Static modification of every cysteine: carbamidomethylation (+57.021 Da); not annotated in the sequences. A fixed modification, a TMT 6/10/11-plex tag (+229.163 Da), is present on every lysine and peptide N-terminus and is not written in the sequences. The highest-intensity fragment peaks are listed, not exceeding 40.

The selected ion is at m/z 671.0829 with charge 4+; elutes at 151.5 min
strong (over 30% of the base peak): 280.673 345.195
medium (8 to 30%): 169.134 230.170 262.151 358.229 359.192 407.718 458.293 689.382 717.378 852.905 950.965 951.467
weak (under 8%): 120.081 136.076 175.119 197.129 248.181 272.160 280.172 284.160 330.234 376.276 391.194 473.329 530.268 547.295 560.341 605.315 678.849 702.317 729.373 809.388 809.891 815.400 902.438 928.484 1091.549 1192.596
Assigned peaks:
120.081: immonium F
136.076: immonium Y
175.119: y1
230.170: cleaved tag
262.151: y2
284.160: internal-PVS
330.234: a1
358.229: b1
391.194: y3
530.268: y4-17
547.295: y4
605.315: y10^2
678.849: y11^2
702.317: y6-17
717.378: b4-64
729.373: y12^2
809.388: y13^2
809.891: y13^2 iso1
815.400: y7-17
852.905: y14^2
902.438: y15^2
928.484: y8-17
950.965: y16^2
951.467: y16^2 iso1
1091.549: y9-17
1192.596: y10-17
Likeliest peptide: QM[Oxidation]FEPVSCTFTYLLGDRESR - good, 90%
Mods: oxidation on M2
Theoretical neutral mass: 2680.2828 Da
Mass error: +7.3 ppm
Backbone bonds with an ion: 12 of 19
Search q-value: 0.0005
Taxon: Homo sapiens
Residues the ladder does not order: M2-E4, T11-D16

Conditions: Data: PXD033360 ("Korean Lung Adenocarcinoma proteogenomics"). The biological material was derived from Homo sapiens. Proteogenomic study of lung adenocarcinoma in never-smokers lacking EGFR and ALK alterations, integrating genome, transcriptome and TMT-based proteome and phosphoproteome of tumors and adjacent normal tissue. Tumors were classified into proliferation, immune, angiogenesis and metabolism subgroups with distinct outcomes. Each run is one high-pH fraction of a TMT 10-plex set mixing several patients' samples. Sample details: material: lung tissue; clinical group: never-smoker lung adenocarcinoma without EGFR or ALK alteration; extract: tryptic peptides, high-pH reversed-phase fraction, global proteome; fraction: 8. Protease used: trypsin. Instrument: Q Exactive (fragmentation by HCD).